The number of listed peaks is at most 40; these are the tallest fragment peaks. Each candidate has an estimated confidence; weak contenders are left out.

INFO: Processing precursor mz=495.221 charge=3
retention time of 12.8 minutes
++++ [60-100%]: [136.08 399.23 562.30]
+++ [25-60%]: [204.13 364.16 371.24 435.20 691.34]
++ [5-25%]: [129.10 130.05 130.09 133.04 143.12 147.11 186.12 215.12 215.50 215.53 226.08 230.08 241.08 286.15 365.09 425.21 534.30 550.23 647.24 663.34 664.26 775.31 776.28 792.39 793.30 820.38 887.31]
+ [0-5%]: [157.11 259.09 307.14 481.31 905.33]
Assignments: 129.10 y1-H2O, 130.09 y1-NH3, 133.04 imm C(cam), 136.08 imm Y, 147.11 y1, 186.12 y2-H2O, 204.13 y2, 230.08 int. ND, 241.08 int. EE-H2O, 259.09 int. EE, 286.15 b2, 364.16 y3, 371.24 a3, 399.23 b3, 435.20 y4, 534.30 a4, 550.23 y5, 562.30 b4, 647.24 y6-NH3, 663.34 a5, 691.34 b5, 775.31 y7-H2O, 776.28 y7-NH3, 792.39 a6, 820.38 b6, 905.33 y8-NH3
ID: RELYEENDAC(+57.02)GK 99%
Chemical formula: C60H94N18O24S
Monoisotopic mass: 1482.6409 Da
Intensity explained: 85%
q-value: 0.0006
Protein match: Mucin-2 (Fcgbpl1, E9PVG8)
Position in protein: 2217-2228

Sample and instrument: The sample material stems from Mus musculus. Recorded for this sample: material: prostate tissue small extracellular vesicles; extract: ultracentrifugation with iodixanol density cushion. Proteolysis was carried out with trypsin. For these measurements the instrument was Q Exactive HF and fragmentation was done by HCD.